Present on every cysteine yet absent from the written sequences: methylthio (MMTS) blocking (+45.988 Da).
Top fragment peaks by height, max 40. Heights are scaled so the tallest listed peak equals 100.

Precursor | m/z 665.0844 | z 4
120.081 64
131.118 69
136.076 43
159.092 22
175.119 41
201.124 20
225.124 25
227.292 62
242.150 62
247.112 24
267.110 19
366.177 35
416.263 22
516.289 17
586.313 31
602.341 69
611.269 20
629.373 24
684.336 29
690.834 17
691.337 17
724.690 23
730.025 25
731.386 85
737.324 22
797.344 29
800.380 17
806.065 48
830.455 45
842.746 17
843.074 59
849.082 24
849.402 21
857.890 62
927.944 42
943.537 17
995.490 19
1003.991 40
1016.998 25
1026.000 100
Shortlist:
1. LQVEHPVTEMIVGQDLVEWQIR plus a potassium ion in place of a proton (+37.956 Da), site not determined - 0.90
Measured neutral mass: 2656.308 Da
Identified fragments: imm. W at 159.09; y1 at 175.12; internal-VT at 201.12; b2-NH3 at 225.12; b2 at 242.15; internal-EH at 267.11; internal-VEH at 366.18; y3 at 416.26; y4 at 602.34; y18+++ at 730.03; y5 at 731.39; b14++ at 800.38; y20+++ at 806.07; y6 at 830.46; b15++ at 857.89; y15++ at 927.94; y7 at 943.54; y17-H2O++ at 1017.00; y17++ at 1026.00

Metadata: Biological source: Arabidopsis thaliana. Sample conditions: strain: Col-0; material: seedlings, 7-day-old; extract: streptavidin pull-down of biotinylated proteins, on-bead trypsin digest. The protease used was trypsin. Spectra were acquired by HCD fragmentation; the instrument was Orbitrap Exploris 480.